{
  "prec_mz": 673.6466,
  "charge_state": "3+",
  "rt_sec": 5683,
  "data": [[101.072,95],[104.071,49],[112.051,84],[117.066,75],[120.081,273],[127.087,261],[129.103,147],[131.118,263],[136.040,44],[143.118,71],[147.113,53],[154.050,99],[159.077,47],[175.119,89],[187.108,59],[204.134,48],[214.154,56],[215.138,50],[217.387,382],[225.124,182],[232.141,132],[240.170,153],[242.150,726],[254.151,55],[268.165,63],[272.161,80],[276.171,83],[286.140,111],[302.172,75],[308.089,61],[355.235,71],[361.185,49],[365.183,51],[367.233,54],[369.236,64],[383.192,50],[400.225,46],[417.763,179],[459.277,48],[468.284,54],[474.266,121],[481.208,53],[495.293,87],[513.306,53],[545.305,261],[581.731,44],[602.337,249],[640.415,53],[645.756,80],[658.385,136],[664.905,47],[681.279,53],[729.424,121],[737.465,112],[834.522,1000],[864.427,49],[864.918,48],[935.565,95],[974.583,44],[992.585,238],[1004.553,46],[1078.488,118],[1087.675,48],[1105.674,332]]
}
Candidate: (cam)-SM(ox)DELNHDFQALALEGR (uncertain, 55%) / SM(ox)DELNH(cam)DFQALALEGR (outside chance, 15%) / SM(ox)DE(cam)LNHDFQALALEGR (outside chance, 5%) / none of these (outside chance, 25%)
Measured neutral mass: 2017.918 Da
Peak assignments, taking the likeliest candidate: 101.072 imm(Q), 117.066 a1, 120.081 imm(F), 175.119 y1, 232.141 y2, 361.185 y3, 474.266 y4, 545.305 y5, 581.731 b9²⁺, 645.756 b10²⁺, 658.385 y6, 681.279 b11²⁺, 729.424 y7, 864.427 y15²⁺, 1004.553 y9

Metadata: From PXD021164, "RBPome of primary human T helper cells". Organism of origin: Homo sapiens. Sample conditions: material: CD4+ T helper cells (TH0 culture); treatment: UV crosslinking; extract: oligo-dT RNA interactome capture eluate, RNase treated. Proteins were digested with trypsin. Fragment spectra were generated by HCD and measured on Q Exactive HF.